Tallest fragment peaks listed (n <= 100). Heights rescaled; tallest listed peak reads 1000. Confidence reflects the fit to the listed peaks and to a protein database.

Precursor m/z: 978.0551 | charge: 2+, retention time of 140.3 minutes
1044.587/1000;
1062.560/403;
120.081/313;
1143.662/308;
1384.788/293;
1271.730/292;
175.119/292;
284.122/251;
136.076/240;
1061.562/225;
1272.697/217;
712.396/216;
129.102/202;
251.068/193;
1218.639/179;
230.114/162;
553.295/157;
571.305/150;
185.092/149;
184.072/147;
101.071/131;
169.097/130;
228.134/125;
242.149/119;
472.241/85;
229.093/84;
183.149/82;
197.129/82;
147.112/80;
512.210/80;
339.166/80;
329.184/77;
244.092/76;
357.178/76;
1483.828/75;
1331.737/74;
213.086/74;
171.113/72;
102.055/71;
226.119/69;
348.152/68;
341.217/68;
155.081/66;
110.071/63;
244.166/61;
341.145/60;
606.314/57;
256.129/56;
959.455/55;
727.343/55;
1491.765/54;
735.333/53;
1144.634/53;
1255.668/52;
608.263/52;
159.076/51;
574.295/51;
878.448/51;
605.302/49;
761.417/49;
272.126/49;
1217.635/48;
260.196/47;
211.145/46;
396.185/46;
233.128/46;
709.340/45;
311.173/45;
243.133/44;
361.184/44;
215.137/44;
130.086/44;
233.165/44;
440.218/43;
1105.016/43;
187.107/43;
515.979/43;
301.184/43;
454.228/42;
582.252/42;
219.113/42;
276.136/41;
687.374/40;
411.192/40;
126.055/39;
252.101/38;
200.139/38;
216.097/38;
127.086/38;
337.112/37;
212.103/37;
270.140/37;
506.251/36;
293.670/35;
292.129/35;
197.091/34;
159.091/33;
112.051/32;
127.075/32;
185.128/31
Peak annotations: 101.07: imm Q; 102.06: imm E; 120.08: imm F; 175.12: y1; 212.10: int(TGA-H2O); 215.14: a2; 228.13: int(GAV); 230.11: int(TGA); 243.13: b2; 329.18: int(TGAV); 341.22: int(VIQ); 361.18: y3; 454.23: b5-H2O; 472.24: b5; 553.30: b6-H2O; 571.31: b6; 574.30: y5; 687.37: y6; 1044.59: y9; 1143.66: y10; 1271.73: y11; 1384.79: y12
Hits:
1) LETGAVIQVPLFINVGER - 99%
Elemental formula: C89H147N23O26 | Calculated monoisotopic mass: 1954.0888 Da | Error: +3.5 ppm | Backbone bonds with an ion: 10 of 17 | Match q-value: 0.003 | Protein: Elongation factor P (D9Q98_003774, A0A9D4TRX2) | Location: 187-204 | Species: Chlorella vulgaris | Neutral mass: 1954.096 Da | Residues whose order the peaks leave open: L1-E2, T3-A5, P10-F12, N14-V15, G16-E17

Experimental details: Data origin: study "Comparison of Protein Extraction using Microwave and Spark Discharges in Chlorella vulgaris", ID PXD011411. Species sampled: Chlorella vulgaris. Experimental condition: material: whole cells; treatment: spark discharge; extract: pellet; time: directly processed. Protein digestion was performed with trypsin. Spectra were acquired by HCD fragmentation; the instrument was Q Exactive.